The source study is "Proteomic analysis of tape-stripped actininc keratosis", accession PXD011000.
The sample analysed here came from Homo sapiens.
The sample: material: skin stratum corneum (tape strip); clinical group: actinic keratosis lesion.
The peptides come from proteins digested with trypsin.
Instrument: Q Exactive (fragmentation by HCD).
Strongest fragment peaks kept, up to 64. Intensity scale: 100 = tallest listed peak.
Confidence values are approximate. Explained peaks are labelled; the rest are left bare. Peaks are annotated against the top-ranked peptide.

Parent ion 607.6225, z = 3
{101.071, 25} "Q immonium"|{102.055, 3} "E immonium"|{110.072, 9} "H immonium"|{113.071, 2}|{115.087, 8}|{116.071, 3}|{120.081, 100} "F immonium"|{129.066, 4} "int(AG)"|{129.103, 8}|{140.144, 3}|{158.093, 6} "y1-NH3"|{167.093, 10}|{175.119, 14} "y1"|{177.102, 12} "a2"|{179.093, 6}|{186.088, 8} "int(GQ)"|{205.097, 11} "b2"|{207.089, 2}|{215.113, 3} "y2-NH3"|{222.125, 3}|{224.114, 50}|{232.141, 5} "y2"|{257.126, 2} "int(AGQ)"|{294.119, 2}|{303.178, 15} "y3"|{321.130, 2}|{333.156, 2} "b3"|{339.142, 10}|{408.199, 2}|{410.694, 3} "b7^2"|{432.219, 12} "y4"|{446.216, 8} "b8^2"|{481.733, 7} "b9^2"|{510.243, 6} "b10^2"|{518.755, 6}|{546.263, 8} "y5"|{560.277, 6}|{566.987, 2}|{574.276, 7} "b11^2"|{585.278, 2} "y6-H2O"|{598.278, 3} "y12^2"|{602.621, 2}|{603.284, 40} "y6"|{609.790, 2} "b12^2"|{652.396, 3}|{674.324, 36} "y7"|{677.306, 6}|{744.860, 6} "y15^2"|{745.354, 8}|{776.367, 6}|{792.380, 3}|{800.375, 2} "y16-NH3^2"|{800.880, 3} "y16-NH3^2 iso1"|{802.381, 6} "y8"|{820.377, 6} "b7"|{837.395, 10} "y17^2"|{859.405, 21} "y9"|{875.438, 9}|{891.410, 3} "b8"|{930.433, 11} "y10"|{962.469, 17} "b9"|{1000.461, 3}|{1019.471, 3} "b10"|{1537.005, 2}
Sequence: FGQGVHH[+57.0215]AAGQAGNEAGR
Confidence: 0.80
Other contenders: FGQGVH[+57.0215]HAAGQAGNEAGR (confidence 0.10)
Source protein: Suprabasin (SBSN, Q6UWP8) | Neutral mass: 1819.846 Da